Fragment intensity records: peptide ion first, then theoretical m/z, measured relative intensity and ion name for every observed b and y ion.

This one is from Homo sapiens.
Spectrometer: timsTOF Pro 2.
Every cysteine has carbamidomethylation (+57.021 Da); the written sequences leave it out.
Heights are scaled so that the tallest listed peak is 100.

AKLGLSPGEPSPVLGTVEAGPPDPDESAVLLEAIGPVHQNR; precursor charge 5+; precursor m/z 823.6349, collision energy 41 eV
{404.215, 43} <y7²⁺>
{417.220, 44} <y3>
{483.329, 23} <b5>
{496.275, 66} <y9²⁺>
{519.285, 11} <b11²⁺>
{554.279, 94} <y4>
{560.797, 57} <y10²⁺>
{570.361, 44} <b6>
{617.339, 53} <y11²⁺>
{617.346, 67} <b13²⁺>
{653.348, 73} <y5>
{673.881, 29} <y12²⁺>
{673.888, 22} <b14²⁺>
{702.398, 67} <b15²⁺>
{750.401, 25} <y6>
{802.449, 34} <y15²⁺>
{802.456, 45} <b17²⁺>
{807.422, 62} <y7>
{853.478, 34} <b9>
{920.506, 41} <y8>
{973.010, 12} <y18²⁺>
{991.543, 23} <y9>
{1028.060, 100} <b22²⁺>
{1037.563, 85} <b11>
{1079.050, 11} <y20²⁺>
{1120.586, 21} <y10>
{1127.577, 45} <y21²⁺>
{1233.670, 13} <y11>
{1233.684, 64} <b13>
{1299.650, 36} <b27²⁺>
{1305.661, 10} <y25²⁺>
{1346.754, 48} <y12>
{1346.768, 48} <b14>

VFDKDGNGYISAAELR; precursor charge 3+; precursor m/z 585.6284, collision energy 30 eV
{288.203, 16} <y2>
{362.171, 9} <b3>
{380.222, 7} <y7²⁺>
{417.193, 7} <b8²⁺>
{417.246, 8} <y3>
{488.283, 32} <y4>
{555.267, 4} <b10²⁺>
{559.320, 27} <y5>
{598.783, 6} <b11²⁺>
{605.293, 10} <b5>
{646.352, 100} <y6>
{662.314, 3} <b6>
{697.357, 7} <y13²⁺>
{754.871, 13} <y14²⁺>
{759.436, 29} <y7>
{776.357, 8} <b7>
{828.405, 4} <y15²⁺>
{833.379, 4} <b8>
{922.499, 1} <y8>
{979.521, 6} <y9>
{996.442, 7} <b9>
{1093.564, 6} <y10>
{1150.585, 6} <y11>
{1196.558, 2} <b11>
{1265.612, 2} <y12>

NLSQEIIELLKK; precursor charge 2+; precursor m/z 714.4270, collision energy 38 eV
{443.225, 100} <b4>
{501.376, 59} <y4>
{572.267, 86} <b5>
{630.419, 24} <y5>
{743.503, 82} <y6>
{798.436, 33} <b7>
{856.587, 43} <y7>
{927.478, 45} <b8>
{985.629, 77} <y8>
{1113.688, 55} <y9>
{1200.720, 25} <y10>

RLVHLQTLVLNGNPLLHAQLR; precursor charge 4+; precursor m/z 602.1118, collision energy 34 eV
{270.192, 43} <b2>
{288.203, 17} <y2>
{310.206, 38} <b5²⁺>
{312.682, 35} <y5²⁺>
{369.224, 19} <y6²⁺>
{369.261, 21} <b3>
{374.235, 27} <b6²⁺>
{416.262, 34} <y3>
{424.759, 42} <b7²⁺>
{425.767, 30} <y7²⁺>
{474.293, 30} <y8²⁺>
{481.301, 40} <b8²⁺>
{487.299, 43} <y4>
{506.320, 100} <b4>
{530.835, 44} <b9²⁺>
{559.825, 35} <y10²⁺>
{587.377, 36} <b10²⁺>
{616.847, 15} <y11²⁺>
{619.404, 26} <b5>
{624.358, 68} <y5>
{644.398, 22} <b11²⁺>
{672.909, 42} <b12²⁺>
{673.389, 13} <y12²⁺>
{722.923, 21} <y13²⁺>
{729.931, 11} <b13²⁺>
{737.442, 32} <y6>
{747.462, 31} <b6>
{848.510, 5} <b7>
{850.526, 11} <y7>
{947.578, 27} <y8>
{961.594, 19} <b8>
{1060.663, 6} <b9>
{1118.643, 10} <y10>
{1173.747, 15} <b10>
{1232.686, 10} <y11>
{1444.838, 13} <y13>

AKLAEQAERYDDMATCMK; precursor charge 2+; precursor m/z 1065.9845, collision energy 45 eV
{539.232, 100} <y4>
{741.309, 92} <y6>
{997.543, 96} <b9>
{1275.633, 46} <b11>
{1390.660, 100} <b12>